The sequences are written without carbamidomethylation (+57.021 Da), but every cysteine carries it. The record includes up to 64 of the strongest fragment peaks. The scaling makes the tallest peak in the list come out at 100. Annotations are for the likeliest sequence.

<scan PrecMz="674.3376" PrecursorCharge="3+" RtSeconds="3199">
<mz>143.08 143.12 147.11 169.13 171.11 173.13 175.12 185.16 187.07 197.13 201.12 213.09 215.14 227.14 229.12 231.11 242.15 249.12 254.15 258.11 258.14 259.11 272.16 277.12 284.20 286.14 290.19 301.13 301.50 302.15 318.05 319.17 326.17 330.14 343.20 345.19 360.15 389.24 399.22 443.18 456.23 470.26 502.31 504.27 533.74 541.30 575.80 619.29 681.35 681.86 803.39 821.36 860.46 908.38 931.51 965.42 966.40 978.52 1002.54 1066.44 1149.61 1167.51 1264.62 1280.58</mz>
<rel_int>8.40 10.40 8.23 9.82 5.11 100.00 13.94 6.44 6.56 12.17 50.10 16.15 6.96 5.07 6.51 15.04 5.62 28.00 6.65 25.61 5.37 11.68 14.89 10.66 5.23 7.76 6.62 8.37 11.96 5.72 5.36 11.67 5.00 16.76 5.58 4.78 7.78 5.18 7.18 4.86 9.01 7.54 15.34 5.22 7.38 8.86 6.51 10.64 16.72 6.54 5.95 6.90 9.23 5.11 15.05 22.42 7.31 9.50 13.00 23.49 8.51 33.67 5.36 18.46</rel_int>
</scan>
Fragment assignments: y(1) +R at 175.12 | y(3) +GS at 319.17 | y(4) +H at 456.23 | y(5) +Y at 619.29 | y(7) +SD at 821.36 | y(8) +S at 908.38 | y(9) +G at 965.42 | y(10) +T at 1066.44 | y(10)++ at 533.74 | y(11) +T at 1167.51 | y(12) +L at 1280.58 | b(2) +SL at 201.12 | b(3) +A at 272.16 | b(4) +A at 343.20 | y(3)-NH3 at 302.15 | b(3)-H2O at 254.15 | a(2) at 173.13 | int(AA) at 143.08 | int(LG-CO) at 143.12 | int(LG) at 171.11 | int(AD) at 187.07 | int(LT-H2O) at 197.13 | int(LT) at 215.14 | int(DL) at 229.12 | int(AAD) at 258.11 | int(LGL) at 284.20 | int(DLG) at 286.14 | int(YH) at 301.13 | int(DLGL) at 399.22
Best match: SLAADLGLLTTGSSDYHGSR (0.99)
Calculated monoisotopic mass: 2019.9861 Da; Precursor mass error: +2.4 ppm; Matched intensity: 58%; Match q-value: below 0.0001; Observed mass: 2019.991 Da; Residues whose order the peaks leave open: S1-L2, D5-L8, S14-D15, G18-S19
Probable co-eluting peptide: EFAADEPDFAAEVKDLEK (3+), giving y(1) at 147.11 | b(2) at 277.12 | y(3) at 389.24 | y(4) at 504.27 | y(8) at 931.51 | y(9) at 1002.54 | y(10) at 1149.61

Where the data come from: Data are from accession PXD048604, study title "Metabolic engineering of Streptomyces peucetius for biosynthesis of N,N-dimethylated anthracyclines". Organism(s): Streptomyces peucetius subsp. caesius. The enzyme used for digestion was trypsin. MS/MS on Q Exactive HF, fragmentation by HCD.